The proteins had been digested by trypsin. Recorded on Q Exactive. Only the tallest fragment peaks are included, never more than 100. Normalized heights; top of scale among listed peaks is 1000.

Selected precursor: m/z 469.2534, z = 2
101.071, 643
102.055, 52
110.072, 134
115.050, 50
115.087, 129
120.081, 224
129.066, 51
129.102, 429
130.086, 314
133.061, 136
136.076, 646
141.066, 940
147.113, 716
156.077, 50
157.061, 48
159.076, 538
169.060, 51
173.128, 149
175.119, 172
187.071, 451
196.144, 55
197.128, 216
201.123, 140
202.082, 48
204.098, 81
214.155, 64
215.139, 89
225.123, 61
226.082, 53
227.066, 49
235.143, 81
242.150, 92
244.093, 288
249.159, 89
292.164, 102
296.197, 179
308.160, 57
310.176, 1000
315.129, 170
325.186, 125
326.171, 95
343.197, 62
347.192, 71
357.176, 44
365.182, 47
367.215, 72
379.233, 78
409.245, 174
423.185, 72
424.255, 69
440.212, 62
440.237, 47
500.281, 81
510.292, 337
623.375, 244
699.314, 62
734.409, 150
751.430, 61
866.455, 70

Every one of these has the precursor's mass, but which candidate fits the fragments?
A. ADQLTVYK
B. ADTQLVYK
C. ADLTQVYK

The answer is A. b and y ions matched in the spectrum: 9 for A, 6 for B and 6 for C.

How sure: confident
Identified fragments: 147.113 y1; 310.176 y2; 409.245 y3; 510.292 y4; 623.375 y5; 751.430 y6; 866.455 y7; 187.071 b2; 315.129 b3; 129.102 y1-H2O; 130.086 y1-NH3; 292.164 y2-H2O; 734.409 y6-NH3; 367.215 y6-H2O++; 169.060 b2-H2O; 159.076 a2; 173.128 internal-TV-CO; 197.128 internal-LT-H2O; 201.123 internal-TV; 214.155 internal-QL-CO; 215.139 internal-LT; 242.150 internal-QL; 244.093 internal-DQ; 325.186 internal-QLT-H2O; 343.197 internal-QLT; 357.176 internal-DQL; 101.071 immonium Q; 136.076 immonium Y